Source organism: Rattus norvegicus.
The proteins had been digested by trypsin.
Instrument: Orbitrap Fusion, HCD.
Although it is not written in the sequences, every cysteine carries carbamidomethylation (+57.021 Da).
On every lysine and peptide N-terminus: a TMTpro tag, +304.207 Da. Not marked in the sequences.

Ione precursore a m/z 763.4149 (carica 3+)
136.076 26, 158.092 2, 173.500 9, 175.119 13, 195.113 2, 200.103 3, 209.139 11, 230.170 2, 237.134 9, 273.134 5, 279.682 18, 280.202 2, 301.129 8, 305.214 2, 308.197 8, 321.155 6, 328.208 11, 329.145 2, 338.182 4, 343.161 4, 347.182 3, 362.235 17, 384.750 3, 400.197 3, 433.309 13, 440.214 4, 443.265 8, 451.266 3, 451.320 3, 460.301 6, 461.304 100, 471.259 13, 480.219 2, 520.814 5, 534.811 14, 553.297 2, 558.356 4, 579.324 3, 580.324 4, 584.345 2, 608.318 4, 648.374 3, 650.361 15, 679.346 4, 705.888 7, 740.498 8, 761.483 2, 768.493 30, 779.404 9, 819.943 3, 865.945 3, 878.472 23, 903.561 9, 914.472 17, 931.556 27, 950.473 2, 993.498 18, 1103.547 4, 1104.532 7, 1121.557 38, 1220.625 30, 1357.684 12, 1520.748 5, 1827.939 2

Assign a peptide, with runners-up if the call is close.
GVPPLYHVQDVEAQIYR (99%)

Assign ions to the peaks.
  175.119 y1
  338.182 y2
  451.266 y3
  579.324 y4
  650.361 y5
  779.404 y6
  878.472 y7
  993.498 y8
  1121.557 y9
  1220.625 y10
  1357.684 y11
  679.346 y11^2
  1520.748 y12
  865.945 y14^2
  1827.939 y15
  914.472 y15^2
  362.235 b1
  461.304 b2
  558.356 b3
  768.493 b5
  931.556 b6
  534.811 b7^2
  584.345 b8^2
  648.374 b9^2
  705.888 b10^2
  819.943 b12^2
  158.092 y1-NH3
  321.155 y2-NH3
  1103.547 y9-H2O
  1104.532 y9-NH3
  433.309 a2
  740.498 a5
  903.561 a6
  195.113 internal-PP
  200.103 internal-AQ
  209.139 internal-HV-CO
  237.134 internal-HV
  273.134 internal-YH-CO
  301.129 internal-YH
  308.197 internal-PPL
  329.145 internal-EAQ
  343.161 internal-VQD
  400.197 internal-YHV
  471.259 internal-PPLY
  480.219 internal-HVQD
  608.318 internal-PPLYH
  136.076 imm. Y
  305.214 intact tag

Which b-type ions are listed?
b1, b2, b3, b5, b6, b7, b8, b9, b10 and b12.

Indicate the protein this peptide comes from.
Metaxin (Mtx3, A0ABK0LPS2), residues 155 to 171.